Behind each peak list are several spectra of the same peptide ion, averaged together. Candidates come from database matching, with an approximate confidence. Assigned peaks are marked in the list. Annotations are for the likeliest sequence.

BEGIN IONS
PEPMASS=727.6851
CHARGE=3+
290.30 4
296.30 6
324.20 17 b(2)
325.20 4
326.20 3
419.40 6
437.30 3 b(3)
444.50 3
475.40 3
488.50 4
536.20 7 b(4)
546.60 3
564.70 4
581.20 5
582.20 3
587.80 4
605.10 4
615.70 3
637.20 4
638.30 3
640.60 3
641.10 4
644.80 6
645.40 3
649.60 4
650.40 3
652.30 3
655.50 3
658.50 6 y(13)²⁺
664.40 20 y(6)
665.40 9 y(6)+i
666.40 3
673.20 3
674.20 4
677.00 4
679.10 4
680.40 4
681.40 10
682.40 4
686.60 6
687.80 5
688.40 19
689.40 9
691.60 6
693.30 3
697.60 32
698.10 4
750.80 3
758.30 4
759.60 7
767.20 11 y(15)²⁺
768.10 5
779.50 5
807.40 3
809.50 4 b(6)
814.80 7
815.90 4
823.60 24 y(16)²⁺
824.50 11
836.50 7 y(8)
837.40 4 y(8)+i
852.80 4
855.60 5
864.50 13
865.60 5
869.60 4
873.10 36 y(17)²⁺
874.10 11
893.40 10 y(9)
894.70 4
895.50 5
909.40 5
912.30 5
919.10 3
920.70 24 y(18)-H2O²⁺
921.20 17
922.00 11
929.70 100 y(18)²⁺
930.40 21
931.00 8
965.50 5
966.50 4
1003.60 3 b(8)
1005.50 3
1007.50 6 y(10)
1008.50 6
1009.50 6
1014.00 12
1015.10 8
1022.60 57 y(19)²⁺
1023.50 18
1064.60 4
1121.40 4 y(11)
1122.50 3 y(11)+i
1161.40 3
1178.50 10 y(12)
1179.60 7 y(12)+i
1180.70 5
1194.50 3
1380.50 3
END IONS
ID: HWLVLC[Carbamidomethyl]GHGNNGGDGYVVAR
Probability correct: 99%
Alternative assignments: nothing close
Bond coverage: 13 of 19; Protein match: Bifunctional NAD(P)H-hydrate repair enzyme Nnr (nnr, P31806); Species: Escherichia coli

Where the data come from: Sample origin: Escherichia coli. Peptide fragmentation: CID. Fragment tolerance: 0.5 m/z.